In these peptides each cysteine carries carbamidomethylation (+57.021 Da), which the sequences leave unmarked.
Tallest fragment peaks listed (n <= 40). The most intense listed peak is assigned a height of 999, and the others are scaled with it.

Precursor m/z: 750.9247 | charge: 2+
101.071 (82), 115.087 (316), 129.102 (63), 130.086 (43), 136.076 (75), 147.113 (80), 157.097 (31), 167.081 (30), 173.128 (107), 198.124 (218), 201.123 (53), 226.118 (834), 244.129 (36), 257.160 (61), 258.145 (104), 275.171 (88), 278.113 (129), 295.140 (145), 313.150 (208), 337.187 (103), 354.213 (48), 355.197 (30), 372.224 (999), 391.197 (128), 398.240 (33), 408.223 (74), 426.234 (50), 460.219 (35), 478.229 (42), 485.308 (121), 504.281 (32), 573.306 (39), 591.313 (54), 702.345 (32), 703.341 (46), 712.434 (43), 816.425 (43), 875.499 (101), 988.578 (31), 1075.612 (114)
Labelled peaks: y1+ at 147.113 | y2+ at 275.171 | y3+ at 372.224 | y4+ at 485.308 | y6+ at 712.434 | y7+ at 875.499 | y8+ at 988.578 | y9+ at 1075.612 | b2+ at 201.123 | b4+ at 426.234 | y1-H2O+ at 129.102 | y1-NH3+ at 130.086 | y2-H2O+ at 257.160 | y2-NH3+ at 258.145 | y3-H2O+ at 354.213 | y3-NH3+ at 355.197 | b4-H2O+ at 408.223 | a2+ at 173.128 | a4+ at 398.240 | internal PQ-CO at 198.124 | internal PQ at 226.118 | internal YN at 278.113 | internal SPQ-H2O at 295.140 | internal SPQ at 313.150 | internal IYN at 391.197 | internal SIYN at 478.229 | internal IYNL at 504.281 | internal PQSIYN at 703.341 | immonium Q at 101.071 | immonium Y at 136.076
Matches:
* LSPQSIYNLLPQK (99%)
PTMs: none
Calculated monoisotopic mass: 1499.8348 Da
Precursor error: +0.0 ppm
Explained intensity: 85%
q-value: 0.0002

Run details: organism=Rattus norvegicus. Experimental condition: method: nanoLC-MS/MS, data-dependent acquisition, label-free. Digestion was done with trypsin.